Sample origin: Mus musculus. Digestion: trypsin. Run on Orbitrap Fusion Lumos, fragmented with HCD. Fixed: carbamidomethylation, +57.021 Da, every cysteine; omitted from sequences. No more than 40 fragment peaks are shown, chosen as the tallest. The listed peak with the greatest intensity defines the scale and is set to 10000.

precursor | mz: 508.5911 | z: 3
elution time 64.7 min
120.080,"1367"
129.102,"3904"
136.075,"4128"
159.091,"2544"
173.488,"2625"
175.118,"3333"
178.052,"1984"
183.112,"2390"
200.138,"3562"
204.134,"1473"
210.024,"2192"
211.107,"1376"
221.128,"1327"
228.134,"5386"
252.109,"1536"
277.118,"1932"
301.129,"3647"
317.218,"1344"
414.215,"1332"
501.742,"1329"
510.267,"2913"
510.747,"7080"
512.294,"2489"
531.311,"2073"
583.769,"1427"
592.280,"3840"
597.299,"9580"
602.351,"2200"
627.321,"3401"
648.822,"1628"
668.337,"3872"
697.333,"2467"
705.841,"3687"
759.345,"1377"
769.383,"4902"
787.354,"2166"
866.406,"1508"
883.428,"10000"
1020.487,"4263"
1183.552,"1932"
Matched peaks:
m/z 175.118: y1 +R
m/z 510.267: y4 +STF
m/z 597.299: y5 +S
m/z 668.337: y6 +A
m/z 769.383: y7 +T
m/z 883.428: y8 +N
m/z 1020.487: y9 +H
m/z 510.747: y9^2
m/z 1183.552: y10 +Y
m/z 592.280: y10^2
m/z 648.822: y11^2 +I
m/z 705.841: y12^2 +N
m/z 228.134: b2 +IN
m/z 866.406: y8-NH3
m/z 501.742: y9-H2O^2
m/z 583.769: y10-NH3^2
m/z 697.333: y12-NH3^2
m/z 211.107: b2-NH3
m/z 200.138: a2
m/z 252.109: internal HN
m/z 301.129: internal YH
m/z 414.215: internal IYH
m/z 120.080: imm F
m/z 136.075: imm Y
Likeliest peptide: INIYHNTASSTFR
Confidence: 0.99
PTMs: none
Elemental formula: C67H102N20O21
Calculated mass: 1522.7528 Da
Cleavages seen: 10 of 12
From protein: Ena/VASP-like protein (Evl, P70429)
Taxon: Mus musculus
Residues the ladder does not order: S10-F12
Likely co-fragmented peptide: KLENCNYAVDLGK, 3+, precursor 508.59. Ions: y2 204.134, y3 317.218, y5 531.311, y6 602.351, b6 759.345